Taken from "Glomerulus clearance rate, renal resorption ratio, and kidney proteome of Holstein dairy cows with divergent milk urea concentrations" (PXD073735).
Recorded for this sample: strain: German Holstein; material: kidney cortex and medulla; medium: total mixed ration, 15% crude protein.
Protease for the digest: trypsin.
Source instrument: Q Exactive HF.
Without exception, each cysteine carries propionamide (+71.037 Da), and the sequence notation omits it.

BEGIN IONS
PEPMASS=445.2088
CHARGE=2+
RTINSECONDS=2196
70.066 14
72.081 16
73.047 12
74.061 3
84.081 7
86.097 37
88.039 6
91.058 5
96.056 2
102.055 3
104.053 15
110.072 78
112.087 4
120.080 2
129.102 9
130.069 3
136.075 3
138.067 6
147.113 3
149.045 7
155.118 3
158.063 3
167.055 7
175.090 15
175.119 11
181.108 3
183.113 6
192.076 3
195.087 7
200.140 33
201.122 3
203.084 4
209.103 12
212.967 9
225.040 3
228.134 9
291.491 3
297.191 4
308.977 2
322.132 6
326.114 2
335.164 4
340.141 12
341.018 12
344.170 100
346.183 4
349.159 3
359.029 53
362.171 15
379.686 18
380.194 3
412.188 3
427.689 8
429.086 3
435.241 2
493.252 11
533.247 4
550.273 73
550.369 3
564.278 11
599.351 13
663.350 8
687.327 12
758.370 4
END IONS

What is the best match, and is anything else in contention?
1. MAHGFGNR 99%

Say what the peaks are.
175.12: y(1) | 346.18: y(3) | 493.25: y(4) | 550.27: y(5) | 687.33: y(6) | 344.17: y(6)++ | 758.37: y(7) | 379.69: y(7)++ | 203.08: b(2) | 340.14: b(3) | 533.25: y(5)-NH3 | 322.13: b(3)-H2O | 175.09: a(2) | 181.11: internal AH-CO | 195.09: internal HG | 209.10: internal AH | 104.05: Imm-M | 110.07: Imm-H | 112.09: Imm-R-NH3 | 120.08: Imm-F

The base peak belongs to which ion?
m/z 344.170 = y(6)++; the last 6 residues (HGFGNR), charge 2+.

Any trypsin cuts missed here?
No missed cleavages.